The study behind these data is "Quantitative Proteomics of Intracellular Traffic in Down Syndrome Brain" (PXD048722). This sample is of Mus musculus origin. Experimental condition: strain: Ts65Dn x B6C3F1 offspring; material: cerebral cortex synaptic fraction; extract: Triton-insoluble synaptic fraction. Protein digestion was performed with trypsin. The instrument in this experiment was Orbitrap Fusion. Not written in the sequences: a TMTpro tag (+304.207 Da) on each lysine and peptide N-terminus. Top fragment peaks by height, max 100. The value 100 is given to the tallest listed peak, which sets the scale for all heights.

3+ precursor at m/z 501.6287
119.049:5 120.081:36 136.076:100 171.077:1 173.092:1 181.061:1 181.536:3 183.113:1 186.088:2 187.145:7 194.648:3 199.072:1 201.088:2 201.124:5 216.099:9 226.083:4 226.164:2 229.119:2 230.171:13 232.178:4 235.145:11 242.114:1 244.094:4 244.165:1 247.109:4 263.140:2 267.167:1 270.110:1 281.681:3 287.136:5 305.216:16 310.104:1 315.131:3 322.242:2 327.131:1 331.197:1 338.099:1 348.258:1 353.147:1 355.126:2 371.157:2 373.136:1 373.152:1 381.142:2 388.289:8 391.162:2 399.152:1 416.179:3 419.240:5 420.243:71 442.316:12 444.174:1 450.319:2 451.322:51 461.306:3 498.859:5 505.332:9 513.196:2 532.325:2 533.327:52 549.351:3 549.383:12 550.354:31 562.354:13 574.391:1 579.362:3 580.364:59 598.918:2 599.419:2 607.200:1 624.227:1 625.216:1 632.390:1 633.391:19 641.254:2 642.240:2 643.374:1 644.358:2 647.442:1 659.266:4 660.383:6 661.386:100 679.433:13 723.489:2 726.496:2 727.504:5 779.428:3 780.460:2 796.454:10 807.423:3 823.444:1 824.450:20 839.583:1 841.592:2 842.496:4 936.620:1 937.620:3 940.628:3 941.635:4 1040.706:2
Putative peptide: DLQYVEK
Confidence in the match: very high, 99%
Alternatives: none close
PTMs: only the fixed ones | Monoisotopic mass: 1501.8637 Da | Mass error: +0.4 ppm | Bonds covered: 6 of 6 | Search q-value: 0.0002 | From protein: Noelin (Olfm1, O88998) | Location: 118-124 | Observed mass: 1501.864 Da | Stretches of unproven order: none
Fragment ions: 136.08 is imm Y | 201.12 is int(VE-CO) | 226.16 is y1^2 | 229.12 is int(VE) | 235.15 is int(YV-CO) | 263.14 is int(YV) | 281.68 is y2-H2O^2 | 305.22 is intact tag | 420.24 is b1 | 451.32 is y1 | 505.33 is a2 | 533.33 is b2 | 562.35 is y2-H2O | 580.36 is y2 | 633.39 is a3 | 643.37 is b3-H2O | 644.36 is b3-NH3 | 661.39 is b3 | 679.43 is y3 | 796.45 is a4 | 807.42 is b4-NH3 | 824.45 is b4 | 842.50 is y4